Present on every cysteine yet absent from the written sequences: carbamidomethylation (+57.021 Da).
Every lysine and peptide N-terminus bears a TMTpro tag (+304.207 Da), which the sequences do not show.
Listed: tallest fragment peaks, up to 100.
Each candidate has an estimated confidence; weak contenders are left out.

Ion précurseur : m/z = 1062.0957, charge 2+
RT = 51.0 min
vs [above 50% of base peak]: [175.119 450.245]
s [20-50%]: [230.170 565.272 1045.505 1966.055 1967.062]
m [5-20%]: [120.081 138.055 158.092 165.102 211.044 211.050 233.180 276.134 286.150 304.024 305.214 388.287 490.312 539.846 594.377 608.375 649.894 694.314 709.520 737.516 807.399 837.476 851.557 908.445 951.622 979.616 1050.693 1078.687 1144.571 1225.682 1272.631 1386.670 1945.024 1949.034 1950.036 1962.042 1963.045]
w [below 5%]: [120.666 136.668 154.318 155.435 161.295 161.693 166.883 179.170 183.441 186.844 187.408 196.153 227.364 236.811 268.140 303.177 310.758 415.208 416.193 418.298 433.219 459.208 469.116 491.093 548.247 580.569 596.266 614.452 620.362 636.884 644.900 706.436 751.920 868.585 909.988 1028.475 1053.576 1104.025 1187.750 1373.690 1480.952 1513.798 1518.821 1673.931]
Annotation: y1 at 175.119; y2 at 303.177; y3 at 450.245; y4 at 565.272; y5 at 694.314; y6 at 807.399; y7 at 908.445; y8 at 1045.505; y9 at 1144.571; y10 at 1272.631; y11 at 1386.670; b1 at 737.516; b2 at 851.557; b3 at 979.616; b4 at 1078.687; b9 at 1673.931; b9²⁺ at 837.476; y1-NH3 at 158.092; y2-NH3 at 286.150; y3-NH3 at 433.219; y4-NH3 at 548.247; y8-NH3 at 1028.475; b6-H2O²⁺ at 649.894; b7-H2O²⁺ at 706.436; a1 at 709.520; a3 at 951.622; a4 at 1050.693; parent-NH3²⁺ at 1053.576; FQ internal at 276.134; TLED internal at 459.208; imm(F) at 120.081; whole tag at 305.214
Matches:
- KNQVHTLEDFQR, probability 0.99
Mods: only the fixed ones; Monoisotopic mass: 2122.1780 Da; Error: -0.6 ppm; Matched intensity: 52%; Cleavages seen: 11 of 11; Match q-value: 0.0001

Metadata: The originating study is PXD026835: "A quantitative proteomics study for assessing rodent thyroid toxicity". Sampled organism(s): Rattus norvegicus. Male Wistar rats were fed the direct thyroid toxicant propylthiouracil or the indirect toxicant phenytoin at two doses for 2 or 4 weeks, or 4 weeks plus 2 weeks recovery, with vehicle-diet controls, to study thyroid toxicity by multi-omics. Liver and thyroid proteomes were measured in TMTpro 16-plex mixes, each combining treatment groups, controls and a pooled reference. The runs here are the two fractions of one liver TMT mix. Sample conditions: strain: Wistar (RjHan:WI), male; material: liver; fraction: 2. The protease used was trypsin. Instrument used: Q Exactive HF. Fragmentation used: HCD.